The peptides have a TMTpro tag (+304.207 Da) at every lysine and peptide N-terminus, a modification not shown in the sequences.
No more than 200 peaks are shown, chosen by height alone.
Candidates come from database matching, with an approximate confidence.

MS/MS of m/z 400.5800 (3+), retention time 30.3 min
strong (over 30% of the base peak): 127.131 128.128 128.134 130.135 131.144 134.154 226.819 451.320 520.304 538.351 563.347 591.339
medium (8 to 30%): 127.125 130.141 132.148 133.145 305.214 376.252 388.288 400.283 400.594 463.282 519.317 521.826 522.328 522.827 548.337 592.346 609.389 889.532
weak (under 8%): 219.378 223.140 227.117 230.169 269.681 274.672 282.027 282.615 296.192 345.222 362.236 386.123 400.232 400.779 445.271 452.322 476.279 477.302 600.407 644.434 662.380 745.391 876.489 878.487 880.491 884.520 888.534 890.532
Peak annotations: {"127.13": "reporter ion", "127.13": "reporter ion", "128.13": "reporter ion", "128.13": "reporter ion", "130.14": "reporter ion", "130.14": "reporter ion", "131.14": "reporter ion", "132.15": "reporter ion", "133.15": "reporter ion", "134.15": "reporter ion", "269.68": "y_2²⁺", "296.19": "y_3-H2O²⁺", "305.21": "tag ion", "362.24": "b_1", "445.27": "b_2-H2O", "451.32": "y_1", "452.32": "y_1 13C", "463.28": "b_2", "520.30": "b_3", "538.35": "y_2", "563.35": "a_4", "591.34": "b_4", "592.35": "b_4 13C", "609.39": "y_3", "662.38": "b_5"}
Rank 1: GTGAASK
How sure: high
Chemical formula: C39[13C]14H92N10[15N]4O16
Calculated mass: 1198.7167 Da
Explained intensity: 75%
Bond coverage: 6 of 6
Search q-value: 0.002
Source protein: Putative Zn-dependent protease (tldD, Q6MPA1)
Residues: 88-94
Organism: Bdellovibrio bacteriovorus
Stretches of unproven order: none

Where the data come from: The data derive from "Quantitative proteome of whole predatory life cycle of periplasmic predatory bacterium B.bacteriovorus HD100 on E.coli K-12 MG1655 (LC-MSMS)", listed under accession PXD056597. Derived from Bdellovibrio bacteriovorus HD100. Digested with trypsin. Instrument | Orbitrap Fusion Lumos.